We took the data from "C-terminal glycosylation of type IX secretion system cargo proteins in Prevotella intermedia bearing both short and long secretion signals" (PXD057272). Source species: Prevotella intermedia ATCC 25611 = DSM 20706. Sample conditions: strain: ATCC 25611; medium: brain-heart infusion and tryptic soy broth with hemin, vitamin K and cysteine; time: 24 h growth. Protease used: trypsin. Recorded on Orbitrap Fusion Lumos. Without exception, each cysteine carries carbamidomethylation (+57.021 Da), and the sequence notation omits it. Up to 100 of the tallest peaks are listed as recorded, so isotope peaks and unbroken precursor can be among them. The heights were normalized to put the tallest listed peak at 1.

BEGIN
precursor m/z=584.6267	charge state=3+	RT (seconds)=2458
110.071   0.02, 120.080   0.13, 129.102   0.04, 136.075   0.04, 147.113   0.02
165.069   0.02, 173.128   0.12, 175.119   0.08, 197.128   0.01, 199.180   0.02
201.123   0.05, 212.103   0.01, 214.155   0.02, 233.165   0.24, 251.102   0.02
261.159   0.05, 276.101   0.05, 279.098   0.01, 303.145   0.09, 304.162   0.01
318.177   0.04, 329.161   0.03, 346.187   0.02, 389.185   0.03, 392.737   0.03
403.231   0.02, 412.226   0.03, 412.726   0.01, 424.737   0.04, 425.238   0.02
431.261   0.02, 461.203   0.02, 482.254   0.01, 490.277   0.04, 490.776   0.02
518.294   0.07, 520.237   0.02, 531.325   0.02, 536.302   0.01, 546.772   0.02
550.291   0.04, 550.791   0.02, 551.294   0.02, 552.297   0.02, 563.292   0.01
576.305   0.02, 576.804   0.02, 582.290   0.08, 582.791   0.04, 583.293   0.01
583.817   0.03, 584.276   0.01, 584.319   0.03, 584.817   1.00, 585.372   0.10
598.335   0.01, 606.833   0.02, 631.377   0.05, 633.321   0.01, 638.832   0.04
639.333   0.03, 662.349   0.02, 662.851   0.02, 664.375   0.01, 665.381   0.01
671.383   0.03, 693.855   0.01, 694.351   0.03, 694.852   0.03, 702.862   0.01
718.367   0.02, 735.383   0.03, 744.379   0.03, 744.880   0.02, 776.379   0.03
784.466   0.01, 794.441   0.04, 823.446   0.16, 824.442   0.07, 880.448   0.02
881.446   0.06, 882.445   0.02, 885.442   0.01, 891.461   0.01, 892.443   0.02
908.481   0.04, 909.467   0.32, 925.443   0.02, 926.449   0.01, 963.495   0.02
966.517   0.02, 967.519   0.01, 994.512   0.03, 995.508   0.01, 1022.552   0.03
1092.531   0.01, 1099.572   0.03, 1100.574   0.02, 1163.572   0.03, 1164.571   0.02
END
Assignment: SLM[Oxidation]QIAEDLGM[Oxidation]KVER
Confidence in the match: 99%
PTMs: oxidation on M3 and oxidation on M11
Calculated monoisotopic mass: 1750.8594 Da
Explained intensity: 24%
Bonds covered: 12 of 14
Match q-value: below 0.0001
Observed mass: 1750.858 Da
Stretches of unproven order: S1-L2, G10-M11
Marked peaks: a2 (173.128); y1 (175.119); b2 (201.123); y2 (304.162); int LM[Oxidation]Q (389.185); y7-CH4SO 2+ (392.737); y3 (403.231); y7 2+ (424.737); y7 2+ M+1 (425.238); y8 2+ (482.254); y4 (531.325); y9 2+ (546.772); y10-CH4SO 2+ (550.291); y10-CH4SO 2+ M+1 (550.791); y10-CH4SO 2+ M+2 (551.294); precursor-CH4SO 3+ (563.292); y10 2+ (582.290); y10 2+ M+1 (582.791); y10 2+ M+2 (583.293); y11-CH4SO 2+ (606.833); y11 2+ (638.832); y11 2+ M+1 (639.333); y6-CH4SO (671.383); y12-H2O 2+ (693.855); y12-NH3 2+ (694.351); y12-NH3 2+ M+1 (694.852); y12 2+ (702.862); y6 (735.383); y13-CH4SO 2+ (744.379); y13-CH4SO 2+ M+1 (744.880); y13 2+ (776.379); y7-CH4SO (784.466); y8 (963.495); y9 (1092.531); y10-CH4SO (1099.572); y10-CH4SO M+1 (1100.574); y10 (1163.572); y10 M+1 (1164.571)